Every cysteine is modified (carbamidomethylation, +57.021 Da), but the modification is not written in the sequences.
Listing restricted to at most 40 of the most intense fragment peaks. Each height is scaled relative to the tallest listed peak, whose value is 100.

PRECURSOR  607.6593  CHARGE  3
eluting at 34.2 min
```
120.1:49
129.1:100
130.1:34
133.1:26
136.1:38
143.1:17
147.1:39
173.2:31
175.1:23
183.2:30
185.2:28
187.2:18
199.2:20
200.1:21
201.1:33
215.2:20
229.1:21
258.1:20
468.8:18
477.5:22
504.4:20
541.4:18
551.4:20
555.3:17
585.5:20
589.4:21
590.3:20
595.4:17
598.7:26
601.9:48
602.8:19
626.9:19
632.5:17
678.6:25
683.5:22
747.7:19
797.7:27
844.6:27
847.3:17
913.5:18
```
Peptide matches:
1. QVVEILEKDDDYVKK - near certain, 99%
Mods: none | Matched intensity: 41% | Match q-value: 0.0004 | Measured neutral mass: 1819.956 Da
Labelled peaks: y1 at 147.1, y10 2+ at 626.9, y11 2+ at 683.5, y12 2+ at 747.7, y13 2+ at 797.7, y14 2+ at 847.3, b10 2+ at 585.5, y1-H2O at 129.1, y2-NH3 at 258.1, b5-H2O at 551.4, a2 at 200.1, a5 at 541.4, prec-H2O 3+ at 601.9, Imm-Y at 136.1

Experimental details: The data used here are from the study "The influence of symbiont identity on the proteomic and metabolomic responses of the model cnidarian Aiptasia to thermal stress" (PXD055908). Species of origin: Exaiptasia diaphana. Sample details: material: host tissue fraction (symbionts removed). The protease used was trypsin. Precursors were fragmented using HCD; instrument: Orbitrap Fusion Lumos. Fragment m/z values are accurate only to about 0.5.